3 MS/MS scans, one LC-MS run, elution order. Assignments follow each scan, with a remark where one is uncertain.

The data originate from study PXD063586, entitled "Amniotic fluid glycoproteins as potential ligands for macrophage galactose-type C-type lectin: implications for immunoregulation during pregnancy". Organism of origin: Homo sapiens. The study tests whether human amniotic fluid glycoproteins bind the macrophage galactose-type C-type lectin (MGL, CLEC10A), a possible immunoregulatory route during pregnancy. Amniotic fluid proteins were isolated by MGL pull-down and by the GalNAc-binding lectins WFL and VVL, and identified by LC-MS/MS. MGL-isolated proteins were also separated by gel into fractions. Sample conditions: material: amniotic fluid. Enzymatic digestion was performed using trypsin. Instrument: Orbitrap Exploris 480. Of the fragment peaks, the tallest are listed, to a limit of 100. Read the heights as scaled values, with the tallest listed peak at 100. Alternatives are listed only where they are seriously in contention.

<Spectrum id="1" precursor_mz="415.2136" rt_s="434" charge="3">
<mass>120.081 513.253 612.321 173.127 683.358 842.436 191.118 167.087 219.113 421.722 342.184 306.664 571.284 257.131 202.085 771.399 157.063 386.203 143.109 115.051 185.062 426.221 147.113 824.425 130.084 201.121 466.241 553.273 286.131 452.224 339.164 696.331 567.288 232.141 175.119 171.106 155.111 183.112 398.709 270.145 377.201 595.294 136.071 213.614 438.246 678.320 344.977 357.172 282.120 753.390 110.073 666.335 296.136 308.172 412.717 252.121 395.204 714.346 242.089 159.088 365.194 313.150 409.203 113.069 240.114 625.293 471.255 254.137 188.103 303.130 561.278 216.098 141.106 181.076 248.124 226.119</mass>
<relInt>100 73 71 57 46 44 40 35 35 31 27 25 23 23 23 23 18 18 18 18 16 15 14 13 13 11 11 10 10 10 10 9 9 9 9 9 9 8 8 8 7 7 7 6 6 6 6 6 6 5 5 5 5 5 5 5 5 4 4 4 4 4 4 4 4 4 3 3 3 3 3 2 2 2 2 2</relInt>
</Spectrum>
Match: SNTVASLH[+57.0215]TEK
Est. probability: 0.75
Explained peaks: 842.44: y7; 421.72: y7(2+); 571.28: y4; 202.09: b2; 771.40: y6; 386.20: y6(2+); 147.11: y1; 824.43: y7-H2O; 130.08: y1-NH3; 466.24: internal-ASLH[+57.0215]; 553.27: y4-H2O; 377.20: y3; 753.39: y6-H2O; 110.07: Imm-H; 412.72: y7-H2O(2+); 395.20: internal-SLH[+57.0215]; 471.26: y8(2+); 303.13: b3

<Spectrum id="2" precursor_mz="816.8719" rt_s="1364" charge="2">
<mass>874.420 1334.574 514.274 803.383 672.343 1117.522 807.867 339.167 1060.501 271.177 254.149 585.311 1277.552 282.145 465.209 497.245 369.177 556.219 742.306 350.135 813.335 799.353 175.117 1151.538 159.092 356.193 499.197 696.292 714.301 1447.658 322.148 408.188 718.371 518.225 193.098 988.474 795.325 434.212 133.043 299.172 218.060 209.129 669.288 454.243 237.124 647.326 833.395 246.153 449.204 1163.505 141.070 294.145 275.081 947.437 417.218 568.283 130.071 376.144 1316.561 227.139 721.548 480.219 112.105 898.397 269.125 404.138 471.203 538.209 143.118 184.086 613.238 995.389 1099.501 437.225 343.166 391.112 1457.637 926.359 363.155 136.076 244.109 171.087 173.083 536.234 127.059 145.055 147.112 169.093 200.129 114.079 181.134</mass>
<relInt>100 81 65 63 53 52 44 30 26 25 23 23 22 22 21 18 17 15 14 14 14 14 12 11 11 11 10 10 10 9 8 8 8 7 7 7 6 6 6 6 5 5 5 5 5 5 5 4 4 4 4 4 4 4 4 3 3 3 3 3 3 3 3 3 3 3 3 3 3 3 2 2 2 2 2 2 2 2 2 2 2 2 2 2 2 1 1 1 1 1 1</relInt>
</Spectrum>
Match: no peptide assigned

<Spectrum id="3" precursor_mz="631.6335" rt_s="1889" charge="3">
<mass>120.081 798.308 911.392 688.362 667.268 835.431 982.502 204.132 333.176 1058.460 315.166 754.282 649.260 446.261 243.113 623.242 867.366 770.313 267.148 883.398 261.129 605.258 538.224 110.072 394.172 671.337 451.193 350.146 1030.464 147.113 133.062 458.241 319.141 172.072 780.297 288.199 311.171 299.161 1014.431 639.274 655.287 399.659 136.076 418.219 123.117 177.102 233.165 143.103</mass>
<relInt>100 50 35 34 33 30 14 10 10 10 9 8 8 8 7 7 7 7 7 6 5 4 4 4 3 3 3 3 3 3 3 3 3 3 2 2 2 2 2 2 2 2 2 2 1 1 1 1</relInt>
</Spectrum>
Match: [+26.0157]-TEHGSEMLFFGNAIEGK
Est. probability: 0.85
Cleavages seen: 12 of 16
Protein match: Apolipoprotein B-100 (APOB, P04114)
Explained peaks: 120.08: Imm-F; 798.31: b7; 911.39: b8; 688.36: y7; 667.27: b6; 835.43: y8; 982.50: y9; 204.13: y2; 333.18: y3; 1058.46: b9; 315.17: y3-H2O; 649.26: b6-H2O; 446.26: y4; 770.31: a7; 883.40: a8; 538.22: b5; 110.07: Imm-H; 394.17: b3; 671.34: y7-NH3; 451.19: b4; 1030.46: a9; 147.11: y1; 319.14: internal-FGN; 172.07: internal-GN; 780.30: b7-H2O; 639.27: a6; 399.66: b7(2+); 418.22: y8(2+)